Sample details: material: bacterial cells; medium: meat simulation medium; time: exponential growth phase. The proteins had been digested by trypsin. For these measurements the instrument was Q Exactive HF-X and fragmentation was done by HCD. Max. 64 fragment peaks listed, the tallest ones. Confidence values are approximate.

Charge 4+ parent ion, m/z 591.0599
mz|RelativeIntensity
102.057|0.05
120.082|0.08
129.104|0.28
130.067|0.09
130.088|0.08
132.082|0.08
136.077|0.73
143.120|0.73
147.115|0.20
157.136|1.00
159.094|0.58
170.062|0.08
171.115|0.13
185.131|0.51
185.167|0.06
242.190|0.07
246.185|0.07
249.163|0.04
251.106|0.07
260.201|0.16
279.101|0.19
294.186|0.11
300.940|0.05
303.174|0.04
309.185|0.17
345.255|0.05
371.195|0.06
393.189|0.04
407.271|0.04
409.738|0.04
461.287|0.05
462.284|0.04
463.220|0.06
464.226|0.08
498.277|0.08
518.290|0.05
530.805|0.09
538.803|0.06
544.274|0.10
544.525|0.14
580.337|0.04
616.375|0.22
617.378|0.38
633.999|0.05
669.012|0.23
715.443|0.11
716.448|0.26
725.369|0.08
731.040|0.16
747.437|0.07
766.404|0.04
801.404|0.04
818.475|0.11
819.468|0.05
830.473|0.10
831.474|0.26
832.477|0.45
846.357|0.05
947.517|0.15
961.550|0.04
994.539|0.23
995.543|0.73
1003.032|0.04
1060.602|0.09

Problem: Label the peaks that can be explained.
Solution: 102.057 [Imm-E], 129.104 [y1-H2O], 130.088 [y1-NH3], 143.120 [a2], 147.115 [y1], 159.094 [Imm-W], 171.115 [b2], 242.190 [y2-H2O], 260.201 [y2], 409.738 [y7^2], 518.290 [y4], 530.805 [y9^2], 580.337 [y10^2], 669.012 [y17^3], 731.040 [y18^3], 747.437 [y6], 766.404 [y13^2], 818.475 [y7], 947.517 [y8], 1060.602 [y9]

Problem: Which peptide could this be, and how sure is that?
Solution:
1. GIWSEEKENEVIEATKEEIK, probability 0.99

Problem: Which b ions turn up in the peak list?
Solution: b2.

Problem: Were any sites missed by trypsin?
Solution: Cleavage did not occur after K7 and K16; the total is 2.

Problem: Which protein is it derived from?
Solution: Pyruvate dehydrogenase E1 component subunit alpha (pdhA, A0AAW9K911, Carnobacterium maltaromaticum), residues 309 to 328.

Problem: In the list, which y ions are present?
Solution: y1, y2, y4, y6, y7, y8, y9, y10, y13, y17 and y18.